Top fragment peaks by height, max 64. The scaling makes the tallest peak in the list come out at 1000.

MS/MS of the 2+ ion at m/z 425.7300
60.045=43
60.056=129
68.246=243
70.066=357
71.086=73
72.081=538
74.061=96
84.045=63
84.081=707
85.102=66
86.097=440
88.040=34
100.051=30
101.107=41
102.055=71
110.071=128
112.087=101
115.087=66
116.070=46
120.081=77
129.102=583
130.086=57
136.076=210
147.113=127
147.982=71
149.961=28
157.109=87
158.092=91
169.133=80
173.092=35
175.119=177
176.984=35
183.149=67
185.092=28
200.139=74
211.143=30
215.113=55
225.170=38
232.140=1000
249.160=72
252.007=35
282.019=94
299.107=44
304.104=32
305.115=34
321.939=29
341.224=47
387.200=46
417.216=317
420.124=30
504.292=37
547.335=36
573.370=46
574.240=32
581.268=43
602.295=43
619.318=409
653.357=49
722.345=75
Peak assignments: 175.119 [y1] | 232.140 [y2] | 581.268 [y5] | 504.292 [b4] | 619.318 [b5] | 157.109 [y1-H2O] | 158.092 [y1-NH3] | 215.113 [y2-NH3] | 602.295 [b5-NH3] | 417.216 [precursor-NH3++] | 86.097 [immonium L/I] | 88.040 [immonium D] | 112.087 [immonium R-NH3] | 136.076 [immonium Y]
Proposed sequence: RLAYDGR, firm, 99%
PTMs: none; Molecular formula: C36H59N13O11; Explained intensity: 39%; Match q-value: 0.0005; Measured neutral mass: 849.445 Da; Stretches of unproven order: R1-L2, A3-Y4

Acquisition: The sample was obtained from Arabidopsis thaliana. The protease used was trypsin.